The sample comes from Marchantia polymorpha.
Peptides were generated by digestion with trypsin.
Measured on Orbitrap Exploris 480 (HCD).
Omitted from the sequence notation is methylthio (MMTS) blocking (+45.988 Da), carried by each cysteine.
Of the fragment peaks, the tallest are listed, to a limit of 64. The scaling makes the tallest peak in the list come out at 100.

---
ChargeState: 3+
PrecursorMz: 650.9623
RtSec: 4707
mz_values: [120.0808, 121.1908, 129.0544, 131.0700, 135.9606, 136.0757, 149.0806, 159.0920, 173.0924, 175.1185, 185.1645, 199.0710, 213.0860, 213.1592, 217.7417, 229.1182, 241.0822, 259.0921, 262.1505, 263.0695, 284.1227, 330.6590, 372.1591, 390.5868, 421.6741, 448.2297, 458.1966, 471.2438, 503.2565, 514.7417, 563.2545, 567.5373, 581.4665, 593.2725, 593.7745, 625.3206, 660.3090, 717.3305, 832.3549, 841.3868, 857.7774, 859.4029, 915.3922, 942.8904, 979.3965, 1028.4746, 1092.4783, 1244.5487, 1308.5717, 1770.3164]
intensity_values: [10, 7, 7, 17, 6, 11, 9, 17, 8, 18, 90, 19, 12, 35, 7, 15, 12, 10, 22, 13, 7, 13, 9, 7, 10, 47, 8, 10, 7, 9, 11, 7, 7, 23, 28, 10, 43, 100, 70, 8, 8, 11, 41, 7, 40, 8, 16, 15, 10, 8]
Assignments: {"159.0920": "imm(W)", "173.0924": "int. AT", "175.1185": "y1", "185.1645": "a2", "213.0860": "int. PD", "213.1592": "b2", "229.1182": "int. VE", "241.0822": "int. EE-H2O", "259.0921": "int. EE", "262.1505": "y2", "263.0695": "int. M(ox)D", "330.6590": "y5^2", "448.2297": "y3", "471.2438": "b4", "563.2545": "y4", "625.3206": "b6-H2O", "660.3090": "y5", "717.3305": "y6", "832.3549": "y7", "841.3868": "b8-H2O", "859.4029": "b8", "915.3922": "y8-CH4SO", "979.3965": "y8", "1028.4746": "y9-CH4SO", "1092.4783": "y9", "1244.5487": "y11-CH4SO"}
Likeliest peptide: IVEEATSEIM(ox)DGPDWSR (confident, 99%)
Mass error: -1.3 ppm | Share of listed intensity explained: 74%